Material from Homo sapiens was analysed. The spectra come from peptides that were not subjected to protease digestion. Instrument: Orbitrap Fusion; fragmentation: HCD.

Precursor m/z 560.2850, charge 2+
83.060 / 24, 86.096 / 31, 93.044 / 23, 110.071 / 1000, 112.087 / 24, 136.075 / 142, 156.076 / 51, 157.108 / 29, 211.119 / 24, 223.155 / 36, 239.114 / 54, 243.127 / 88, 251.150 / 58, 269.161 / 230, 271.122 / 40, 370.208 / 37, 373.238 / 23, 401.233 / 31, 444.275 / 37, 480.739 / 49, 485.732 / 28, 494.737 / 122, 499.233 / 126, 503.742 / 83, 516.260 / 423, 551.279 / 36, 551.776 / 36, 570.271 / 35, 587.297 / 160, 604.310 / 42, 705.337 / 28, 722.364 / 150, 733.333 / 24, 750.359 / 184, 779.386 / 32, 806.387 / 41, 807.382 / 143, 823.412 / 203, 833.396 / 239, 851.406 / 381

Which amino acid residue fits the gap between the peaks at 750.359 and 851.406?
The gap is 101.047, which matches threonine (T), residue mass 101.048.

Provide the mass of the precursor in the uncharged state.
1118.555 Da, calculated as (m/z − 1.00728) × 2.

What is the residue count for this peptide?
It contains 9 residues.

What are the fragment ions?
269.16,y2 +HL
370.21,y3 +T
604.31,y5 +AY
401.23,b3 +RMI
516.26,b4 +D
587.30,b5 +A
750.36,b6 +Y
851.41,b7 +T
494.74,b8²⁺ +H
251.15,y2-H2O
271.12,b2-NH3
499.23,b4-NH3
570.27,b5-NH3
733.33,b6-NH3
833.40,b7-H2O
485.73,b8-H2O²⁺
373.24,a3
722.36,a6
823.41,a7
551.28,precursor-H2O²⁺
551.78,precursor-NH3²⁺
211.12,int TH-CO
239.11,int TH
86.10,immonium L/I
110.07,immonium H
112.09,immonium R-NH3
136.08,immonium Y

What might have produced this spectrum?
RMIDAYTHL (prob. 99%)

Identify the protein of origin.
Interferon-induced helicase C domain-containing protein 1 (IFIH1, Q9BYX4), residues 618 to 626.

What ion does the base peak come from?
Peak m/z 110.071 -> immonium H: the immonium ion of histidine.

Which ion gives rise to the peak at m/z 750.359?
The signal at m/z 750.359 is annotated b6: the first 6 residues (RMIDAY), charge 1+.

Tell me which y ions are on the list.
y2, y3 and y5.